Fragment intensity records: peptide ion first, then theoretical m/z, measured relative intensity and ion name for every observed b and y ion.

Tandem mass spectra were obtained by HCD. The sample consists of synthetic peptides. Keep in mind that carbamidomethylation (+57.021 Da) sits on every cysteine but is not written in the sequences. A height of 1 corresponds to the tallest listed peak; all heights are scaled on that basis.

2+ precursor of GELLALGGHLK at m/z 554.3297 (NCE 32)
147.113 : 0.080 = y1; 187.071 : 0.380 = b2; 260.197 : 0.060 = y2; 300.155 : 0.620 = b3; 348.214 : 0.030 = y7++; 397.256 : 0.060 = y3
404.756 : 0.080 = y8++; 413.239 : 0.080 = b4; 454.277 : 0.050 = y4; 461.298 : 0.100 = y9++; 484.277 : 0.090 = b5; 511.299 : 0.400 = y5
597.361 : 0.020 = b6; 624.383 : 0.460 = y6; 695.420 : 1.000 = y7; 808.504 : 0.520 = y8; 848.462 : 0.020 = b9; 921.588 : 0.140 = y9
961.547 : 0.040 = b10

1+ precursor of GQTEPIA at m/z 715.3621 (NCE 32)
186.087 : 0.230 = b2; 203.139 : 0.090 = y2; 287.135 : 0.140 = b3; 300.192 : 1.000 = y3; 416.178 : 0.060 = b4; 429.234 : 0.030 = y4
513.230 : 0.020 = b5; 626.314 : 0.040 = b6

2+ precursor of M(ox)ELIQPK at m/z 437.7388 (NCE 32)
147.113 : 0.270 = y1; 244.166 : 1.000 = y2; 277.085 : 0.170 = b2; 372.224 : 0.140 = y3; 390.169 : 0.170 = b3; 485.308 : 0.340 = y4
503.253 : 0.020 = b4; 598.392 : 0.270 = y5; 727.435 : 0.100 = y6

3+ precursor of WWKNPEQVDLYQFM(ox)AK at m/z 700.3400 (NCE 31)
147.113 : 0.120 = y1; 218.150 : 0.120 = y2; 365.185 : 0.270 = y3; 373.166 : 0.280 = b2; 402.191 : 0.110 = y6++; 421.203 : 0.130 = b6++
485.233 : 0.190 = b7++; 512.254 : 0.650 = y4; 534.767 : 0.060 = b8++; 592.280 : 0.160 = b9++; 615.304 : 0.310 = b4; 640.312 : 0.600 = y5
712.357 : 0.060 = b5; 742.858 : 0.100 = y12++; 794.383 : 0.030 = b12++; 799.880 : 0.030 = y13++; 803.376 : 1.000 = y6; 841.399 : 0.160 = b6
863.927 : 0.260 = y14++; 916.460 : 0.460 = y7; 956.967 : 0.110 = y15++; 969.458 : 0.170 = b7; 1031.487 : 0.870 = y8; 1068.526 : 0.030 = b8
1130.555 : 0.320 = y9; 1183.553 : 0.110 = b9; 1258.614 : 0.120 = y10; 1484.709 : 0.110 = y12